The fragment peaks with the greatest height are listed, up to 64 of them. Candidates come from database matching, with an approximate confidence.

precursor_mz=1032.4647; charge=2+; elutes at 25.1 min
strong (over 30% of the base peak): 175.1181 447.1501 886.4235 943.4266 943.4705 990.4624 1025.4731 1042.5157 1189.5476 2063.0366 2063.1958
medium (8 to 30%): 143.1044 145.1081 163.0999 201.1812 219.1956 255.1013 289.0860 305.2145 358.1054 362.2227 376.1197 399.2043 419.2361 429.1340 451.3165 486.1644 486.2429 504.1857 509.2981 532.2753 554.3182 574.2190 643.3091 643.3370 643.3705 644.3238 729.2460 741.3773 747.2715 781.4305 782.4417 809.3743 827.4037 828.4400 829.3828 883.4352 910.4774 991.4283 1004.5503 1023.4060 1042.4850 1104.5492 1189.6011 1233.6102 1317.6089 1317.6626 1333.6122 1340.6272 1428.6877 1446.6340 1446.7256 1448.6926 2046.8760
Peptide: [Acetyl]-MDSAGNEQFVGGGEPFSHR (high)
Mods: acetylation on the N-terminus | Precursor mass error: +16.7 ppm | Share of listed intensity explained: 34% | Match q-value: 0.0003 | Precursor neutral mass: 2062.915 Da | Residues whose order the peaks leave open: M1-D2, N6-E7, Q8-F9, G13-E14, P15-F16, S17-H18
Identified fragments: 175.12 is y1, 289.09 is b2, 358.11 is b3-18, 376.12 is b3, 399.20 is y3, 447.15 is b4, 486.16 is b5-18, 504.19 is b5, 643.34 is y5, 729.25 is b7-18, 747.27 is b7, 809.37 is y15(2+), 829.38 is y7, 886.42 is y8, 943.43 is y9, 1025.47 is y10-17, 1042.52 is y10, 1317.61 is y12, 1428.69 is y13-18

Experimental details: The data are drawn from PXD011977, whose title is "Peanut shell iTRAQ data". Sample from Arachis hypogaea. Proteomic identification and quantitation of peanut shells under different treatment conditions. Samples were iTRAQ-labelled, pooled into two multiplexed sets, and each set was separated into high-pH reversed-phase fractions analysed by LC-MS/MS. Sample conditions: run type: fraction series; material: shell; extract: high-pH reversed-phase peptide fraction; itraq channels: mixed treatment conditions. Protein digestion was performed with trypsin. Spectra were acquired on TripleTOF 5600.